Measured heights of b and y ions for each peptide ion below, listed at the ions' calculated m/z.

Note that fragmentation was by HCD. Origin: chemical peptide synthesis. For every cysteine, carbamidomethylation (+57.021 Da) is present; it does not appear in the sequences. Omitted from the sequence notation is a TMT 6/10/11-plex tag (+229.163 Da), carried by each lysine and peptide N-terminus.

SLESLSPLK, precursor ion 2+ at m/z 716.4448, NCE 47
317.202 [999] (b1);
376.276 [709] (y1);
430.286 [400] (b2);
489.360 [110] (y2);
559.329 [629] (b3);
586.413 [370] (y3);
646.361 [509] (b4);
673.445 [140] (y4);
759.445 [120] (b5);
786.529 [10] (y5);
846.477 [80] (b6);
873.561 [20] (y6)

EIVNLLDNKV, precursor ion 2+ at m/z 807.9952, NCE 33
359.213 [669] (b1);
472.297 [619] (b2);
475.344 [140] (y2);
571.365 [519] (b3);
589.387 [999] (y3);
685.408 [350] (b4);
704.414 [330] (y4);
749.456 [519] (b9^2+);
798.492 [420] (b5);
817.498 [400] (y5);
911.576 [180] (b6);
930.582 [160] (y6);
1026.603 [649] (b7);
1044.625 [420] (y7);
1140.646 [40] (b8);
1143.693 [320] (y8);
1256.778 [190] (y9)

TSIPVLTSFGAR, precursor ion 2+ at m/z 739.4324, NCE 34
175.119 [230] (y1);
246.156 [20] (y2);
303.178 [30] (y3);
331.218 [250] (b1);
418.250 [549] (b2);
450.246 [30] (y4);
474.269 [10] (y9^2+);
531.334 [799] (b3);
537.278 [40] (y5);
628.387 [20] (b4);
638.326 [60] (y6);
727.455 [220] (b5);
751.410 [70] (y7);
840.539 [120] (b6);
850.478 [30] (y8);
941.587 [60] (b7);
947.531 [999] (y9);
1028.619 [40] (b8);
1060.615 [90] (y10);
1147.647 [230] (y11);
1175.687 [20] (b9);
1232.709 [40] (b10);
1303.746 [60] (b11)